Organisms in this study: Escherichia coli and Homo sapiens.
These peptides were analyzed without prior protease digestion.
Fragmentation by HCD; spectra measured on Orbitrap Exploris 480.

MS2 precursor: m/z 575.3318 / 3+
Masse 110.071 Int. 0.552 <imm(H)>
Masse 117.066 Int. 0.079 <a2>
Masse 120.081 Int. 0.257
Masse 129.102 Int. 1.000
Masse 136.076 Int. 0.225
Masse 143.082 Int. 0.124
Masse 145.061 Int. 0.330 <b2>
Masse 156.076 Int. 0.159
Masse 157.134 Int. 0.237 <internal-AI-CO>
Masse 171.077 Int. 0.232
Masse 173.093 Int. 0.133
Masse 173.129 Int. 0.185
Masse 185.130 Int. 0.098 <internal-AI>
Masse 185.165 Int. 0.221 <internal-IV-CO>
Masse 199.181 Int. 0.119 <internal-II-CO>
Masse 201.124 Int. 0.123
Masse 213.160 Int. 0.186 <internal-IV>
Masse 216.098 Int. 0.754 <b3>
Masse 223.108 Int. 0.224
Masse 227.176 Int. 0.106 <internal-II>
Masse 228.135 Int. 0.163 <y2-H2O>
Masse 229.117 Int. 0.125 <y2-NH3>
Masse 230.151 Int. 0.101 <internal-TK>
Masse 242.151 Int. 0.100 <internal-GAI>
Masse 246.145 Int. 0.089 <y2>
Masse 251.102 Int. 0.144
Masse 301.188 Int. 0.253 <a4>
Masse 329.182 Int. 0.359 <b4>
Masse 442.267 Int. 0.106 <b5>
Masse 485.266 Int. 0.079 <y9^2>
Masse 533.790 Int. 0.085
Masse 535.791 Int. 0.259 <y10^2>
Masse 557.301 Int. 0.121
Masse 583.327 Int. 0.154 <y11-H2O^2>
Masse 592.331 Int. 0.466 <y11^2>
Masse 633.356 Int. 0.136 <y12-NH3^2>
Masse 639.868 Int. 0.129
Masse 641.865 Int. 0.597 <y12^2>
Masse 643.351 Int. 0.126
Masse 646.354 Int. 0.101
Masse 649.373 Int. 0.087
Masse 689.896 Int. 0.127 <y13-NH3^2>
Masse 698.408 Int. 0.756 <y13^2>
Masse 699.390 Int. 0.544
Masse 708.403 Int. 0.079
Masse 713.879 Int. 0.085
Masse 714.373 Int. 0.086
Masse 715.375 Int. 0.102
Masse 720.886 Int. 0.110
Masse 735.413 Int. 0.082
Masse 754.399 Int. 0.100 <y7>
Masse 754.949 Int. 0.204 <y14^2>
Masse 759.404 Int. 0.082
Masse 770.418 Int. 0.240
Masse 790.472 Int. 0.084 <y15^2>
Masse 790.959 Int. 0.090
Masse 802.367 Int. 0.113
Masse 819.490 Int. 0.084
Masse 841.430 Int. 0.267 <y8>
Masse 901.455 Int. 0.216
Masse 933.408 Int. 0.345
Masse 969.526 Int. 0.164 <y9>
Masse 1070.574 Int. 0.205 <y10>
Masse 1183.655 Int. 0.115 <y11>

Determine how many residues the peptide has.
Number of residues: 17.

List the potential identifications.
SGAIIVLTKSGRSAHQV (confidence 99%)